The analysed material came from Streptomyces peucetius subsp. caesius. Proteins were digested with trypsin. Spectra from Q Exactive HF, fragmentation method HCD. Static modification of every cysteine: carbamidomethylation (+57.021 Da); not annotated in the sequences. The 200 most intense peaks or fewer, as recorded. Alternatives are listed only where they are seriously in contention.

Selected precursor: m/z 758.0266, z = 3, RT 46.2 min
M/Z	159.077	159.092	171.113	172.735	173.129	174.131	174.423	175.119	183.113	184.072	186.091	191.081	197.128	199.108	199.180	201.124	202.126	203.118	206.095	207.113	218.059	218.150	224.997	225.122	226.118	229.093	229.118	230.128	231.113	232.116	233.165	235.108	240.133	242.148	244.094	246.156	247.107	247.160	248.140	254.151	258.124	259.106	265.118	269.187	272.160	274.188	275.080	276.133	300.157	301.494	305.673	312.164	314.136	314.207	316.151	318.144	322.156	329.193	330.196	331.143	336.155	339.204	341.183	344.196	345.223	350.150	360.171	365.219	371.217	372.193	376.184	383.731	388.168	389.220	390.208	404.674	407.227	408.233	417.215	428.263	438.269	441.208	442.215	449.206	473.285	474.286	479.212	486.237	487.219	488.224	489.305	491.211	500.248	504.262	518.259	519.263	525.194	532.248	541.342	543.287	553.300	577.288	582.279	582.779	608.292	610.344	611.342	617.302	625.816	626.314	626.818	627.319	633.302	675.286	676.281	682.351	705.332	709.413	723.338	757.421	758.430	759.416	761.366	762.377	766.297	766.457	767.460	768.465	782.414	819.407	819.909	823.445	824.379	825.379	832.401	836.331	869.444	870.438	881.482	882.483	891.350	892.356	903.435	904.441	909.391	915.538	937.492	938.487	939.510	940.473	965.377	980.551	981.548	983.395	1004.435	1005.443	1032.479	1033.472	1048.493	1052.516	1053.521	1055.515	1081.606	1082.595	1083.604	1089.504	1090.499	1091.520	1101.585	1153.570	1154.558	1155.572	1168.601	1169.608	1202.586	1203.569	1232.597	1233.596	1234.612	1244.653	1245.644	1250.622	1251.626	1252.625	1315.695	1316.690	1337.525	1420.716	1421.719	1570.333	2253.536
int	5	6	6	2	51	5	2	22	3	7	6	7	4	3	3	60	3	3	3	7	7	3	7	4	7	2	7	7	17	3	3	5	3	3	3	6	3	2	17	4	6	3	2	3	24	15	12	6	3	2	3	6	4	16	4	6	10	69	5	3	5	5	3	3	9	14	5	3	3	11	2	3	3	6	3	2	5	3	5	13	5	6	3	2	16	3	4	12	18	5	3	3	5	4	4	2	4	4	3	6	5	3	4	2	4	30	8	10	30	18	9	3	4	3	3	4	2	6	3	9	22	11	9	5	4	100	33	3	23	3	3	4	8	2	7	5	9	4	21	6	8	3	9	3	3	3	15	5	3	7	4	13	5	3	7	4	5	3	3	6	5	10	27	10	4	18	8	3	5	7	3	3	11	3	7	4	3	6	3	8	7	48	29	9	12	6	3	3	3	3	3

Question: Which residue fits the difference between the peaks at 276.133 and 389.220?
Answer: The residue matching the gap of 113.087 is leucine or isoleucine (L/I), residue mass 113.084.

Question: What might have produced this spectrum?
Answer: QFLDMGCGLPTDNNVHQVAR
Probability: 99%

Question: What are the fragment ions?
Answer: y_1 175.12, y_2 246.16, y_3 345.22, y_4 473.29, y_5 610.34, y_5^2+ 305.67, y_6 709.41, y_7 823.45, y_8 937.49, y_9 1052.52, y_10 1153.57, y_10^2+ 577.29, y_11 1250.62, y_11^2+ 625.82, y_12^2+ 682.35, y_13 1420.72, y_15^2+ 819.41, b_2 276.13, b_3 389.22, y_9-NH3^2+ 518.26, y_11-H2O 1232.60, y_11-NH3 1233.60, y_11-NH3^2+ 617.30, b_2-H2O 258.12, b_2-NH3 259.11, b_3-NH3 372.19, b_4-H2O 486.24, b_4-NH3 487.22, b_6-NH3 675.29, b_8-H2O 891.35, b_9-H2O 1004.44, a_2 248.14, int(GCG) 275.08, int(PTD) 314.14, int(CGL) 331.14, int(FLD) 376.18, y_2 isotope 247.16, y_4 isotope 474.29, b_4-NH3 isotope 488.22, y_5 isotope 611.34, y_11^2+ isotope 626.31, y_11^2+ 2nd isotope 626.82, y_11^2+ 3rd isotope 627.32, y_15^2+ isotope 819.91, b_8-H2O isotope 892.36, b_9-H2O isotope 1005.44, y_9 isotope 1053.52, y_11 isotope 1251.63, y_11 2nd isotope 1252.63, y_13 isotope 1421.72